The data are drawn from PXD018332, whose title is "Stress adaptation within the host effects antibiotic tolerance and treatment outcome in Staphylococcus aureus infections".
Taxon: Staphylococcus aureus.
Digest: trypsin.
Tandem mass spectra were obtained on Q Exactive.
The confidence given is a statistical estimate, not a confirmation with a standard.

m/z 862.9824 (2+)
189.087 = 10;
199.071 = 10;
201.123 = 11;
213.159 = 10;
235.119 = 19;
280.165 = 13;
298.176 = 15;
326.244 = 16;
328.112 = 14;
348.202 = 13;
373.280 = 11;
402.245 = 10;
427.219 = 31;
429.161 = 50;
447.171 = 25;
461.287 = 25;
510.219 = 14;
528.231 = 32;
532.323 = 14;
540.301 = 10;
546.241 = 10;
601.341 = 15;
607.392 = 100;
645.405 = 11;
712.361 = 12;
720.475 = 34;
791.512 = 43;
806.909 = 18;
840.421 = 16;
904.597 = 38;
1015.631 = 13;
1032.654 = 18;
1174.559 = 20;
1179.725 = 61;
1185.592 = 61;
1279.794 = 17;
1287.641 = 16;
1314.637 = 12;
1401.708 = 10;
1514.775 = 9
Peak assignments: y(3)+ (373.280), y(5)+ (607.392), y(6)+ (720.475), y(7)+ (791.512), y(8)+ (904.597), y(9)+ (1032.654), y(10)+ (1179.725), b(4)+ (447.171), b(5)+ (546.241), y(9)-NH3+ (1015.631), b(2)-H2O+ (199.071), b(3)-H2O+ (328.112), b(4)-H2O+ (429.161), b(5)-H2O+ (528.231), a(2)+ (189.087), internal-TV (201.123), internal-PH (235.119), internal-LPH (348.202), internal-LPHL (461.287)
Candidates, best first:
* DTETVFQLALPHLIK | secure
Modified residues: none; Matched intensity: 61%; Backbone bonds with an ion: 8 of 14; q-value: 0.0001; Protein: Glutamate--tRNA ligase (gltX, P67021); Species: Staphylococcus aureus; Observed mass: 1723.950 Da; Order not fixed by the main ion series: D1-T4, P11-H12, L13-K15